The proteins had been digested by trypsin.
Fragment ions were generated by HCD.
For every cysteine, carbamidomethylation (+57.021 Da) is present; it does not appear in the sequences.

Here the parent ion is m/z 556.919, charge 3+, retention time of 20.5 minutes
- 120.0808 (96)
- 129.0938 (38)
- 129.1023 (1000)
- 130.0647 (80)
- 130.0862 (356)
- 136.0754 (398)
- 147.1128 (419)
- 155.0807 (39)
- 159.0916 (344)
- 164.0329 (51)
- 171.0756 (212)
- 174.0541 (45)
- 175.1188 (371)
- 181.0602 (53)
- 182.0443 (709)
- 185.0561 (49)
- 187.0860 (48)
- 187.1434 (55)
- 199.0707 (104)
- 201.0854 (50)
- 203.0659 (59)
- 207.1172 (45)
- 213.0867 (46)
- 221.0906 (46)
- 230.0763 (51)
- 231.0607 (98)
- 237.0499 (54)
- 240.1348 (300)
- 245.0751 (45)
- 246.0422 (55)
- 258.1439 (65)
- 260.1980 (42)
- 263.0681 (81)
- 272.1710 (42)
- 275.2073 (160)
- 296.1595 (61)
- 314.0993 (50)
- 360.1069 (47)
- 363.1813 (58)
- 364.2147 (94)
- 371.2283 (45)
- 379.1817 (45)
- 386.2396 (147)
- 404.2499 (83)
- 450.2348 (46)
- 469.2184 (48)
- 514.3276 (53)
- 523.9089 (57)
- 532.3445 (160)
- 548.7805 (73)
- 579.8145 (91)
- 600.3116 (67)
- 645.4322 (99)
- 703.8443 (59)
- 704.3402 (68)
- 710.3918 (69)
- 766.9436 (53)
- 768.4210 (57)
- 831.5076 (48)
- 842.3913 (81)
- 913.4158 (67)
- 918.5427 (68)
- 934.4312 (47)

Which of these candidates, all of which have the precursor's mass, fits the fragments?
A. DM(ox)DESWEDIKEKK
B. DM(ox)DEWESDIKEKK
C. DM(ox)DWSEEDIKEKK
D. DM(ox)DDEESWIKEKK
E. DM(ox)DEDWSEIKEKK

D fits best.

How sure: confident, 99%
Identified fragments: y1-H2O at 129.10, y1 at 147.11, y1-NH3 at 130.09, imm W at 159.09, y2 at 275.21, y4 at 532.34, y3-H2O at 386.24, b2-CH4SO at 199.07, y5 at 645.43, y9-H2O^2 at 579.81, y3 at 404.25, b2 at 263.07, y11^2 13C at 704.34, y7 at 918.54, y11^2 at 703.84, b3-CH4SO at 314.10, y6 at 831.51, internal-IKE at 371.23